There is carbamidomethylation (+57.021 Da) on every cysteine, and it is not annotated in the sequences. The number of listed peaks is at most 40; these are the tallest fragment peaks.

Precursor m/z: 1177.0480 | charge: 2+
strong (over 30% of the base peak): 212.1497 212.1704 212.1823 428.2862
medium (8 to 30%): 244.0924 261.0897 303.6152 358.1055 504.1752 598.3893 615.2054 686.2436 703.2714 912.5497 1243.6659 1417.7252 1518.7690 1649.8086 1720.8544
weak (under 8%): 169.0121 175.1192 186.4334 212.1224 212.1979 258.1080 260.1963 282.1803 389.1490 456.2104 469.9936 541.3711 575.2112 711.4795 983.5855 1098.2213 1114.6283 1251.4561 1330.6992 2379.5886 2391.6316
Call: QDMEQAMTSSEMANSLGLPALK isolated at M+1
Reliability: good, 90%
Calculated monoisotopic mass: 2351.0807 Da
Matched intensity: 58%
Backbone bonds with an ion: 16 of 21
From protein: ADP-ribosylation factor-like protein 1 (ARL1, P40616)
Location: 128-149
Taxon: Homo sapiens
Fragment matches: 260.1963 y2; 428.2862 y4; 541.3711 y5; 598.3893 y6; 711.4795 y7; 912.5497 y9; 983.5855 y10; 1114.6283 y11; 1243.6659 y12; 1330.6992 y13; 1417.7252 y14; 1518.7690 y15; 1649.8086 y16; 1720.8544 y17; 244.0924 b2; 504.1752 b4; 703.2714 b6; 358.1055 b3-NH3; 615.2054 b5-NH3; 686.2436 b6-NH3; 258.1080 internal EQ; 261.0897 internal ME; 282.1803 internal LPA; 389.1490 internal MEQ

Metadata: The specimen is from Homo sapiens. Sample details: strain: primary adipose-derived stem cells; medium: StemPro E8 serum- and albumin-free medium; time: 24 h preconditioning; method: nanoUPLC C18 reversed phase, Q Exactive Plus, positive mode, label-free. The digesting enzyme was trypsin. Fragmentation: HCD.